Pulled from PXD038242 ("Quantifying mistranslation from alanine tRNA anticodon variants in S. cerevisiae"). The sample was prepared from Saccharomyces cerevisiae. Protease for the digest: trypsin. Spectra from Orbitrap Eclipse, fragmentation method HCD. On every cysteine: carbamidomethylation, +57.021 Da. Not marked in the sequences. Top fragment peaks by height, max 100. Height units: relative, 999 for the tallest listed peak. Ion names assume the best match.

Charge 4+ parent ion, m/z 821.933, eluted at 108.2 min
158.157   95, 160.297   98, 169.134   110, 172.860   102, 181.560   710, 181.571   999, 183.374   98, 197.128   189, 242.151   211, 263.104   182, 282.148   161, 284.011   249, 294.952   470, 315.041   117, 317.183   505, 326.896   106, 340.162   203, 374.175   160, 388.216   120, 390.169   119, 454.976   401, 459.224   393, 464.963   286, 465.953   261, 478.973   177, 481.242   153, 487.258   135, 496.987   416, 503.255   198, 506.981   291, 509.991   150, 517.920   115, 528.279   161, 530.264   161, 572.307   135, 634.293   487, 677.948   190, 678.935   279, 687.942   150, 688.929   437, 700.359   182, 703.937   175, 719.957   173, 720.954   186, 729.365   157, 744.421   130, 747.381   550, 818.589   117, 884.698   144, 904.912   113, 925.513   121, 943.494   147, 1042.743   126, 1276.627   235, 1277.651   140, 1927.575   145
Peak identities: 747.38 b6, 317.18 y2, 634.29 b5, 1276.63 b11, 503.26 b4, 197.13 b2-CH4SO, 729.37 b6-H2O, 943.49 b8, 388.22 y3, 390.17 b3
Sequences that fit:
#1 M[Oxidation]IEIMLPVFDAPQNLVEQAK[Acetyl]LTAATNAK[Acetyl]Q, probability 25%
#2 MIEIM[Oxidation]LPVFDAPQNLVEQAK[Acetyl]LTAATNAK[Acetyl]Q, probability 5%
Observed mass: 3283.703 Da